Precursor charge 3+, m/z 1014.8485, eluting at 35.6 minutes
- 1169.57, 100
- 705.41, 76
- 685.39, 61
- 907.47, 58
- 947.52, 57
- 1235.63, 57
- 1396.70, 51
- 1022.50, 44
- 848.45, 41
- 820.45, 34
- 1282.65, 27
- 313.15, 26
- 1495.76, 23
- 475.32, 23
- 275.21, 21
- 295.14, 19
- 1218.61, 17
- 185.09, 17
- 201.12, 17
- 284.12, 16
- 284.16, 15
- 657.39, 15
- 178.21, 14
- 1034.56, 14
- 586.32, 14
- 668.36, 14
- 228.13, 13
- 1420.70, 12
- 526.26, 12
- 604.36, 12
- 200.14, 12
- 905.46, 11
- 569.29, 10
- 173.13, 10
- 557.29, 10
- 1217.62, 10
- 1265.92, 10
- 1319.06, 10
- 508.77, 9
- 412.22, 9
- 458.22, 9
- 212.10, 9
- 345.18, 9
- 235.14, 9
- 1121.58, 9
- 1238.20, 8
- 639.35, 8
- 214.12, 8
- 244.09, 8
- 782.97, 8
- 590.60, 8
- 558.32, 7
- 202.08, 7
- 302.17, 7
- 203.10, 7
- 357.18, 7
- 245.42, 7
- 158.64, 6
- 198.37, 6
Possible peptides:
1) KTDQLVYVSSNPSQVNIFDSN[+0.9840]TESLKK	99%
Mods: deamidation on N21
Elemental formula: C132H212N34O48
Calculated monoisotopic mass: 3041.5193 Da
Explained intensity: 86%
Bonds covered: 19 of 26
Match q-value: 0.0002
Stretches of unproven order: K1-D3, Q4-L5, P12-Q14, S24-L25
Annotation:
- 1169.57, 100 "y10"
- 705.41, 76 "y6"
- 685.39, 61 "b6"
- 907.47, 58 "y8"
- 947.52, 57 "b8"
- 1235.63, 57 "b11"
- 1396.70, 51 "y12"
- 1022.50, 44 "y9"
- 848.45, 41 "b7"
- 820.45, 34 "y7"
- 1282.65, 27 "y11"
- 313.15, 26 "internal-PSQ"
- 1495.76, 23 "y13"
- 475.32, 23 "y4"
- 275.21, 21 "y2"
- 295.14, 19 "internal-PSQ-H2O"
- 1218.61, 17 "b11-NH3"
- 185.09, 17 "internal-PS"
- 201.12, 17 "internal-SL"
- 284.12, 16 "none"
- 284.16, 15 "none"
- 657.39, 15 "a6"
- 178.21, 14 "none"
- 1034.56, 14 "b9"
- 586.32, 14 "b5"
- 668.36, 14 "b6-NH3"
- 228.13, 13 "internal-QV"
- 1420.70, 12 "none"
- 526.26, 12 "internal-PSQVN"
- 604.36, 12 "y5"
- 200.14, 12 "internal-QV-CO"
- 905.46, 11 "none"
- 569.29, 10 "b5-NH3"
- 173.13, 10 "internal-SL-CO"
- 557.29, 10 "none"
- 1217.62, 10 "b11-H2O"
- 1265.92, 10 "none"
- 1319.06, 10 "none"
- 508.77, 9 "b9-H2O++"
- 412.22, 9 "internal-PSQV"
- 458.22, 9 "internal-TDQL"
- 212.10, 9 "internal-NP"
- 345.18, 9 "b3"
- 235.14, 9 "none"
- 1121.58, 9 "b10"
- 1238.20, 8 "none"
- 639.35, 8 "internal-PSQVNI"
- 214.12, 8 "internal-VN"
- 244.09, 8 "internal-DQ"
- 782.97, 8 "none"
- 590.60, 8 "none"
- 558.32, 7 "a5"
- 202.08, 7 "internal-SN"
- 302.17, 7 "none"
- 203.10, 7 "none"
- 357.18, 7 "internal-DQL"
- 245.42, 7 "none"
- 158.64, 6 "none"
- 198.37, 6 "none"

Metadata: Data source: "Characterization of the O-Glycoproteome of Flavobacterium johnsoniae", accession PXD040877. The sample material stems from Flavobacterium johnsoniae UW101. The sample: strain: UW101; extract: SDS-PAGE gel bands, trypsin digest. The proteins underwent trypsin digestion. Instrument of acquisition: Orbitrap Fusion Lumos.